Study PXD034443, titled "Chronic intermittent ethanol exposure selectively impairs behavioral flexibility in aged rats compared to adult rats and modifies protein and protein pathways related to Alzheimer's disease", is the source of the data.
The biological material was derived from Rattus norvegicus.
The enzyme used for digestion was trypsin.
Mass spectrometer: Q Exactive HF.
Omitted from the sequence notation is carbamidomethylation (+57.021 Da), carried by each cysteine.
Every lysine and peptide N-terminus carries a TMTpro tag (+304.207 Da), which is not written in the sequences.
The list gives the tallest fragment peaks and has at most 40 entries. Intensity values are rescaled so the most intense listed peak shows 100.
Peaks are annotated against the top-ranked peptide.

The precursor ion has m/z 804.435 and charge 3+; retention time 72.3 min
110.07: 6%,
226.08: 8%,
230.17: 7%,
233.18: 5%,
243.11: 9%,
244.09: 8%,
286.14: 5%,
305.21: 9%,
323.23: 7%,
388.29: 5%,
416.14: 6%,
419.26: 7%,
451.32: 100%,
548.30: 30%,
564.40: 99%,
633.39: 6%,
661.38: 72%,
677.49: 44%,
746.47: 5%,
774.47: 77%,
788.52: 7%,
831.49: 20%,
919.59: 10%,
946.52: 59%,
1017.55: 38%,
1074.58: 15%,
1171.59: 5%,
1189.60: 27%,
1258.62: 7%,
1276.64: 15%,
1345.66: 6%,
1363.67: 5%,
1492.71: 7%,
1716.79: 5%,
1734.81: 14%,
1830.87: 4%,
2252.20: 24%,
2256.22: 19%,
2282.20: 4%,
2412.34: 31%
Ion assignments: 451.32 = y1, 564.40 = y2, 677.49 = y3, 919.59 = y5, 419.26 = b1, 548.30 = b2, 661.38 = b3, 774.47 = b4, 831.49 = b5, 946.52 = b6, 1017.55 = b7, 1074.58 = b8, 1189.60 = b9, 1276.64 = b10, 1363.67 = b11, 1492.71 = b12, 1734.81 = b14, 788.52 = y4-NH3, 1171.59 = b9-H2O, 1258.62 = b10-H2O, 1345.66 = b11-H2O, 1716.79 = b14-H2O, 1830.87 = b15-NH3, 633.39 = a3, 746.47 = a4, 226.08 = int. EN-H2O, 243.11 = int. NQ, 244.09 = int. EN, 286.14 = int. LGD, 305.21 = tag ion
Best candidate: NELLGDAGN(+0.98)SSENQLIK (secure, 99%)
Mods: deamidation on N9
Cleavages seen: 15 of 16
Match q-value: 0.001
Protein: Vesicle transport through interaction with t-SNAREs homolog 1A (Vti1a, Q9JI51)
Location: 101-117
Order not fixed by the main ion series: N13-Q14